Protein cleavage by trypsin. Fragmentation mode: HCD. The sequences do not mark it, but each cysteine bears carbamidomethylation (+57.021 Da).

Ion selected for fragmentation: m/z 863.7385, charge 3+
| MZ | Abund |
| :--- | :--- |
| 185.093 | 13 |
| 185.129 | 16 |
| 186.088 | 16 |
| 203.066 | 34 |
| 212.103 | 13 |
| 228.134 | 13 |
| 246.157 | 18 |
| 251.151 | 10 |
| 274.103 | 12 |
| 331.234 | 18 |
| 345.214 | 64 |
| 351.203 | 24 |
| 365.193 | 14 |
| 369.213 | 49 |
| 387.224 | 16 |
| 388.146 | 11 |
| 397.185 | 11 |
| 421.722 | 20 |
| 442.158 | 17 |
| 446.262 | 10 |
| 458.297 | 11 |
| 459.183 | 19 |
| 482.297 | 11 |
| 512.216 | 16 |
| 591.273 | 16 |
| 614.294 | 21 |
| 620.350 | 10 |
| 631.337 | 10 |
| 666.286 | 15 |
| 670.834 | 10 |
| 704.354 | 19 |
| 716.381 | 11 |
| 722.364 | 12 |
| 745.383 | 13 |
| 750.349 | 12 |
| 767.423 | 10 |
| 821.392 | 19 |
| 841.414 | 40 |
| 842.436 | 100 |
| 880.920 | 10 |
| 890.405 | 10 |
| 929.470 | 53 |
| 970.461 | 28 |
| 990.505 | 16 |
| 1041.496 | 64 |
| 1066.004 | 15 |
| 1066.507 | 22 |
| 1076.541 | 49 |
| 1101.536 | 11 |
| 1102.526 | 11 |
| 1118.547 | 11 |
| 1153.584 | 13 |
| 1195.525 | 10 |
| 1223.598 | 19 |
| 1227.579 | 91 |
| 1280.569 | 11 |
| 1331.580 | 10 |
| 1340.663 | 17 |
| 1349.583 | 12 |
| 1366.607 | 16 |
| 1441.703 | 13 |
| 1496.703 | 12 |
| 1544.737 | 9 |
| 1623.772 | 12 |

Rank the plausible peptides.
{"SDANAADAIHGANASFFSPNNADALK": "99%"}

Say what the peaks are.
203.066 (b2) | 274.103 (b3) | 331.234 (y3) | 388.146 (b4) | 397.185 (internal PNNA) | 421.722 (y8^2) | 442.158 (b5-NH3) | 446.262 (y4) | 459.183 (b5) | 512.216 (b6-H2O) | 631.337 (y6) | 745.383 (y7) | 842.436 (y8) | 880.920 (y17^2) | 929.470 (y9) | 1066.004 (y21^2) | 1066.507 (y21^2 iso1) | 1076.541 (y10) | 1101.536 (y22^2) | 1223.598 (y11) | 1349.583 (b15-NH3) | 1366.607 (b15) | 1623.772 (y16)
Probable co-eluting peptide: ALTTIWAEHLSEEAR (2+, m/z 863.94): 185.129 (b2) | 246.157 (y2) | 387.224 (b4) | 591.273 (y5) | 704.354 (y6) | 841.414 (y7) | 970.461 (y8) | 1041.496 (y9) | 1227.579 (y10) | 1340.663 (y11) | 1441.703 (y12)